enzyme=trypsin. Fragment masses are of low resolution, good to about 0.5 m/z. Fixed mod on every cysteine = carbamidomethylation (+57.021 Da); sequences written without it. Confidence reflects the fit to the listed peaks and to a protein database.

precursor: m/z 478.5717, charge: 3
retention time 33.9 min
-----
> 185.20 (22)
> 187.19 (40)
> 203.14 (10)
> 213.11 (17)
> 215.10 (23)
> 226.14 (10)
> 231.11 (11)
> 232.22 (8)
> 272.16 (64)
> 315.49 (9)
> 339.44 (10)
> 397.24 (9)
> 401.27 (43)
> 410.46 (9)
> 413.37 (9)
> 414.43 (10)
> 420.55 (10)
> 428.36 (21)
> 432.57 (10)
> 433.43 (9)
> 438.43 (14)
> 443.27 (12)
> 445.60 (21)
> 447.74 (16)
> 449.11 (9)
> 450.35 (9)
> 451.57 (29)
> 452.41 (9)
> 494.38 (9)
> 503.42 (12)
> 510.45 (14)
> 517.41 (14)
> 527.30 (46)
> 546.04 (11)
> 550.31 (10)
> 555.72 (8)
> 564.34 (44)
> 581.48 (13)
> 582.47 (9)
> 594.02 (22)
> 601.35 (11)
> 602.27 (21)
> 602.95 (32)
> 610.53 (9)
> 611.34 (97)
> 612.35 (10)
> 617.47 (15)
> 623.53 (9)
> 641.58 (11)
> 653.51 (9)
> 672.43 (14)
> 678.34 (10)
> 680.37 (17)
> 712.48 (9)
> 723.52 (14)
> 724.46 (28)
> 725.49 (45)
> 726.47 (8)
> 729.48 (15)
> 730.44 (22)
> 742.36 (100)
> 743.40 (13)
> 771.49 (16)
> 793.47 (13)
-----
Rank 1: VITNVNDNYEPR [high]
PTMs: none; Theoretical neutral mass: 1432.6947 Da; Mass error: -1.0 ppm; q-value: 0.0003
Explained peaks:
  272.16 y2+
  401.27 y3+
  564.34 y4+
  678.34 y5+
  793.47 y6+
  397.24 y6++
  611.34 y10++
  213.11 b2+
  428.36 b4+
  527.30 b5+
  517.41 b9++
  185.20 a2+